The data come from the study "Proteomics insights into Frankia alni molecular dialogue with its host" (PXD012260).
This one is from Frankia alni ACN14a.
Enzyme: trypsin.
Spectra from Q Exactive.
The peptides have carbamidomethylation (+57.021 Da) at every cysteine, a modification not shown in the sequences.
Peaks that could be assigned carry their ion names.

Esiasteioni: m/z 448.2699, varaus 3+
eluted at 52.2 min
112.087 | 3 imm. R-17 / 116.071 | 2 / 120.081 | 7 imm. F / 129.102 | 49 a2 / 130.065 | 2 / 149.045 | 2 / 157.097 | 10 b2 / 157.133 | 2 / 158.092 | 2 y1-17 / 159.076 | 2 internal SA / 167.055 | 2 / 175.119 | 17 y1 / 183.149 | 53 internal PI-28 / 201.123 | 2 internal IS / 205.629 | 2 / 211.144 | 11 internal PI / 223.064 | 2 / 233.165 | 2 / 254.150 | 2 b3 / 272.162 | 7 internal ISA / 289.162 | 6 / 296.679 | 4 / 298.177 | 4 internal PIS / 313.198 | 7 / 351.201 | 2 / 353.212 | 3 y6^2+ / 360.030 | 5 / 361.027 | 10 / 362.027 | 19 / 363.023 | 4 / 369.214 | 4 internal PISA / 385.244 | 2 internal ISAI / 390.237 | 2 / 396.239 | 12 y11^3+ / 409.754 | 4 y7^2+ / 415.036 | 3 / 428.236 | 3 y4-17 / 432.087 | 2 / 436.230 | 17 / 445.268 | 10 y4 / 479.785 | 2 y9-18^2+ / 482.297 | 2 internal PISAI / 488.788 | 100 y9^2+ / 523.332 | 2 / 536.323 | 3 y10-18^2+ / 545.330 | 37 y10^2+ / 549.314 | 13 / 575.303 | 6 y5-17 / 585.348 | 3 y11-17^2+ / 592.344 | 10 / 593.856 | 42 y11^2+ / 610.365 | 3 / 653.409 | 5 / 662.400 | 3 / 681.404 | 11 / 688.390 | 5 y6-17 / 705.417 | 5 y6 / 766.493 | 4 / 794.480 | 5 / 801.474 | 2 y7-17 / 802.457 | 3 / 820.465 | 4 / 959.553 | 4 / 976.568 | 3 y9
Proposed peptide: GVPISAILFGGRR - very strong, 99%
Calculated monoisotopic mass: 1341.7881 Da | Error: -0.2 ppm | Protein: Phosphoenolpyruvate carboxykinase [GTP] (pckG, Q0RCJ7) | Neutral mass: 1341.788 Da | Residues the ladder does not order: G1-V2, S5-A6, L8-F9, G10-R12